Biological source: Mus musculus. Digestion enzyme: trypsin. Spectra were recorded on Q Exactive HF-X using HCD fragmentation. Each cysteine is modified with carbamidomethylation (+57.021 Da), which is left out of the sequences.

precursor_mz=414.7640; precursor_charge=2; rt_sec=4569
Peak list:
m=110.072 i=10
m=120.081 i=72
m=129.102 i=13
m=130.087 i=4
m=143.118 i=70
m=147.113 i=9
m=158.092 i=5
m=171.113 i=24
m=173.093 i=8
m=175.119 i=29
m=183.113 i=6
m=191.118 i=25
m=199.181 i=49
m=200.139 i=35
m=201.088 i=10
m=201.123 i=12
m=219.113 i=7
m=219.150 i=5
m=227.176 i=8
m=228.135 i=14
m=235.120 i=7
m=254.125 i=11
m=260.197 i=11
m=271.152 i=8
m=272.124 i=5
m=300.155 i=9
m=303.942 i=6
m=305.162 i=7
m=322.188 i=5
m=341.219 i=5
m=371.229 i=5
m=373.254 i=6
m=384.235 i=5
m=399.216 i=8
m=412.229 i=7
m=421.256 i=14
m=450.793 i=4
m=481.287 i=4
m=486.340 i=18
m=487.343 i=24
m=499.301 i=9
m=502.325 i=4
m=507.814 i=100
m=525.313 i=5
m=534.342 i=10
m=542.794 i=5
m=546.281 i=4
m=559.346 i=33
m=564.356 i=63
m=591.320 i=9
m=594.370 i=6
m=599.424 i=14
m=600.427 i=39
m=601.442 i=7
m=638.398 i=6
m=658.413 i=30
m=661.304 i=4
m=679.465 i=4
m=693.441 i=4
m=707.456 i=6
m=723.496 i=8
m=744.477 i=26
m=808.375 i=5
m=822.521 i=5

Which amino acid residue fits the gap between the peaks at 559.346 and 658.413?
A residue mass of 99.068, that of valine (V), matches the observed gap of 99.067.

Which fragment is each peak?
* 147.11 = y1
* 260.20 = y2
* 502.33 = y4
* 559.35 = y5
* 658.41 = y6
* 171.11 = b2
* 129.10 = y1-H2O
* 130.09 = y1-NH3
* 371.23 = y3-H2O
* 143.12 = a2

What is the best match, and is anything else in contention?
GLVGLELK, 85%; or GLVGEIIK, 10%
Probably mixed in: LINRPIIVFR/3 at m/z 414.27, with y1 175.12, b2 227.18, y2 322.19, b3 341.22, y3 421.26, y4 534.34, b5 594.37, b6 707.46, y6 744.48